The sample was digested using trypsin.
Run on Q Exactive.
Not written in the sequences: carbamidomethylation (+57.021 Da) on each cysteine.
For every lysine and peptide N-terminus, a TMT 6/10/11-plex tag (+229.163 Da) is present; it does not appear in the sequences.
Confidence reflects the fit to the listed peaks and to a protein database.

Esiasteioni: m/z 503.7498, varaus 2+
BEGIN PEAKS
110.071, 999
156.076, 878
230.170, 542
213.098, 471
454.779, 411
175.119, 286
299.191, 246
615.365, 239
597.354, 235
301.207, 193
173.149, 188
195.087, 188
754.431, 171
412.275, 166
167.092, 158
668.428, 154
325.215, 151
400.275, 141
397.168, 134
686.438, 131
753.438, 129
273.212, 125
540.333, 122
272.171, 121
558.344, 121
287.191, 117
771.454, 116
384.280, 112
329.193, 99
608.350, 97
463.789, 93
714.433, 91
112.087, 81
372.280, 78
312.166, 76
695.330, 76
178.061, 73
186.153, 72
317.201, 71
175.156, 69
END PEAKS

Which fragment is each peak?
immonium H at 110.07, y1 at 156.08, y2-H2O at 195.09, y2 at 213.10, whole tag at 230.17, y3 at 312.17, b1 at 397.17, b2-H3PO4 at 412.28, b3-H3PO4 at 540.33, b4-H3PO4 at 597.35, b4 at 695.33, b6-H3PO4 at 753.44

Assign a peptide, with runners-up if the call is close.
S[Phospho]IQGVGH - almost certain, 99%

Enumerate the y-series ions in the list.
y1, y2 and y3.

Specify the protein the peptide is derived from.
Inositol 1,4,5-trisphosphate-gated calcium channel ITPR3 (ITPR3, Q14573), residues 916 to 922.

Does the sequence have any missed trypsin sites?
Missed sites: 0.

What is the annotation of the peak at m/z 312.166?
m/z 312.166: y3, the last 3 residues (VGH), charge 1+.